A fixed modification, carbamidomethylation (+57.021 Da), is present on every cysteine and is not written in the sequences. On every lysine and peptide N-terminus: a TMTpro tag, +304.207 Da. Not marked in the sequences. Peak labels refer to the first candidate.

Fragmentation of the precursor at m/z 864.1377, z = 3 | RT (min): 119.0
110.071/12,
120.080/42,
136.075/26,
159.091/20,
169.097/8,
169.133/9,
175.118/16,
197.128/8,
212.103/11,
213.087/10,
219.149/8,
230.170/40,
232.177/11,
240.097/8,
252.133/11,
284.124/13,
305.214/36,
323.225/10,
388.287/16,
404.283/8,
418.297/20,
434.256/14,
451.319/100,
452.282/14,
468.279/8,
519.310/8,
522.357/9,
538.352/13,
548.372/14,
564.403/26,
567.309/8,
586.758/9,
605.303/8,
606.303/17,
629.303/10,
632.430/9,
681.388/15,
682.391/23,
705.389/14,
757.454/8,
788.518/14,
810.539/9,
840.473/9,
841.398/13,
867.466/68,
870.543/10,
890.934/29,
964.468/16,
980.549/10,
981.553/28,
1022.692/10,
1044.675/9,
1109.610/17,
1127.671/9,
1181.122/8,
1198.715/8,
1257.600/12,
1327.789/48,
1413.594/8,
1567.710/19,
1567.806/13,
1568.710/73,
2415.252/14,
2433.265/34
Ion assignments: y1 = 451.319, y2 = 564.403, y4 = 810.539, y6 = 1022.692, y9 = 1327.789, b1 = 434.256, b3 = 606.303, b12 = 1568.710, immonium F = 120.080, tag ion = 305.214
Proposed sequence: EGDQTSNNIPADIVFVLK with a sodium ion in place of a proton (+21.982 Da); the site is not settled
Est. probability: 0.40
Next best: none

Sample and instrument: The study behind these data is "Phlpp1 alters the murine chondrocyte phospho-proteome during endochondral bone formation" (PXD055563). Sample from Mus musculus. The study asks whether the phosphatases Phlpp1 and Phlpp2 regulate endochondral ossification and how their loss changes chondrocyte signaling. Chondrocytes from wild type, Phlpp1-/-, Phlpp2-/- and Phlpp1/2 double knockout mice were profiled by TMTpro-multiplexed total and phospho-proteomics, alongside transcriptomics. Sample details: material: chondrocytes; extract: total protein (unenriched); fraction: 04. Digestion of the proteins employed trypsin. Note that the instrument was Orbitrap Fusion Lumos.